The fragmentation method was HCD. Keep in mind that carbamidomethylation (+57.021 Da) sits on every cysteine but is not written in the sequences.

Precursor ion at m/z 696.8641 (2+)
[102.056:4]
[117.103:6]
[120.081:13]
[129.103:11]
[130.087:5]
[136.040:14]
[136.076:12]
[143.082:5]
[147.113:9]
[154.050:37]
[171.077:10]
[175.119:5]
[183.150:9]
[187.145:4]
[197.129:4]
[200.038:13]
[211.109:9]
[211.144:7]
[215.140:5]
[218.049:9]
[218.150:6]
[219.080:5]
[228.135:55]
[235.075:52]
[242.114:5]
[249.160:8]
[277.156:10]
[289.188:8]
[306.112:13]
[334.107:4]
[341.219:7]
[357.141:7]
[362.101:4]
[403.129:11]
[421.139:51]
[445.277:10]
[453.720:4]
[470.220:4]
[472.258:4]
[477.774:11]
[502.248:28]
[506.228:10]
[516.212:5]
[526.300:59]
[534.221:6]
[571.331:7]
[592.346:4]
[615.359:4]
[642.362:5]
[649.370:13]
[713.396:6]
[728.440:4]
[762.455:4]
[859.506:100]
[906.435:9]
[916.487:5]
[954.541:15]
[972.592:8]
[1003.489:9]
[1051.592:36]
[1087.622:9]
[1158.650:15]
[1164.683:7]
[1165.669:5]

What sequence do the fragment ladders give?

The precursor is at m/z 696.8641, its charge is 2+, and its neutral mass is 1391.714 Da.

y ladder as read from the C-terminus, with water plus a proton (19.018) as the base:
y1 147.113: +128.095 = K
y2 218.150: +71.037 = A
y3 289.188: +71.038 = A
y(n) 445.277: +156.089 = possibly R, or G + V
y(n) 592.346: +147.069 = F
y(n) 649.370: +57.024 = G
y(n) 762.455: +113.085 = L/I
y(n) 859.506: +97.051 = P
y(n) 972.592: +113.086 = L/I
y(n) 1087.622: +115.030 = D
y(n) 1158.650: +71.028 = A
From the last y ion to the intact peptide (MH+): 234.07 = possibly M(+15.99) + S

Take a proton (1.007) as the start and read the b series from the N-terminus:
b2 235.075: +234.068 = possibly M(+15.99) + S
b3 306.112: +71.037 = A
b4 421.139: +115.027 = D
b5 534.221: +113.082 = L/I

That gives [gap 234.068]ADLPLGF[gap 156.089]AAK; these steps do not settle the rest. I and L are not distinguished.

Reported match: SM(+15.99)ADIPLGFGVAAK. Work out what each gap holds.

Gap 234.068 -> SM(+15.99) (234.067)
Gap 156.089 -> GV (156.090)
Calculated mass 1391.712 Da; observed 1391.714 Da.

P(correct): 99%
Ion assignments:
- y9, 859.506
- int(GVA), 228.135
- b2, 235.075
- b4, 421.139
- y12, 1158.650
- y7, 649.370
- b3, 306.112
- imm(F), 120.081
- y1-H2O, 129.103
- b4-H2O, 403.129
- b2-CH4SO, 171.077
- a5, 506.228
- y5, 445.277
- y1, 147.113
- y11, 1087.622
- int(IP-CO), 183.150
- y10, 972.592
- y3, 289.188
- b4-CH4SO, 357.141
- int(IP), 211.144
- b5, 534.221
- y2, 218.150
- b5-H2O, 516.212
- int(M(+15.99)A), 219.080
- y1-NH3, 130.087
- int(AA), 143.082
- b3-CH4SO, 242.114
- y8, 762.455
- int(M(+15.99)AD), 334.107
- int(PLGFG), 472.258
- y6, 592.346